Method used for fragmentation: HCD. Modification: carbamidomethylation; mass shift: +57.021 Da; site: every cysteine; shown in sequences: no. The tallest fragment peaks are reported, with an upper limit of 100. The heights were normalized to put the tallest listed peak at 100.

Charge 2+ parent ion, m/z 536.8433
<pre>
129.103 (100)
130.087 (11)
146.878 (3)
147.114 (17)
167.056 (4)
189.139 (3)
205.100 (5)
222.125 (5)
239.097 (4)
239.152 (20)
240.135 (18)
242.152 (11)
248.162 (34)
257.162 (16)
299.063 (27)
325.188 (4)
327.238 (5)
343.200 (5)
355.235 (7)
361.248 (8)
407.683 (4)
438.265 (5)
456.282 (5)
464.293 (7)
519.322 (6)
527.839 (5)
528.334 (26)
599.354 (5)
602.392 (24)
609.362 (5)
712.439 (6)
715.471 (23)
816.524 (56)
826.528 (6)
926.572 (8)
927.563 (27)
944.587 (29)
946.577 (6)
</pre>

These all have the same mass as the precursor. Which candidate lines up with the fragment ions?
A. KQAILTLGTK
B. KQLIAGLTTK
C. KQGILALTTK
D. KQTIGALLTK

KQTIGALLTK, choice D. b and y ions matched: 7 for A, 7 for B, 6 for C and 11 for D.

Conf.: very strong, 99%
Annotation: 129.10 (y1-H2O), 130.09 (y1-NH3), 147.11 (y1), 239.15 (b2-H2O), 240.14 (b2-NH3), 242.15 (internal-IGA), 248.16 (y2), 257.16 (b2), 325.19 (internal-QTI-H2O), 343.20 (internal-QTI), 355.24 (internal-IGAL), 361.25 (y3), 527.84 (prec-H2O 2+), 528.33 (prec-NH3 2+), 599.35 (b6), 602.39 (y6), 712.44 (b7), 715.47 (y7), 816.52 (y8), 926.57 (b9), 927.56 (y9-NH3), 944.59 (y9)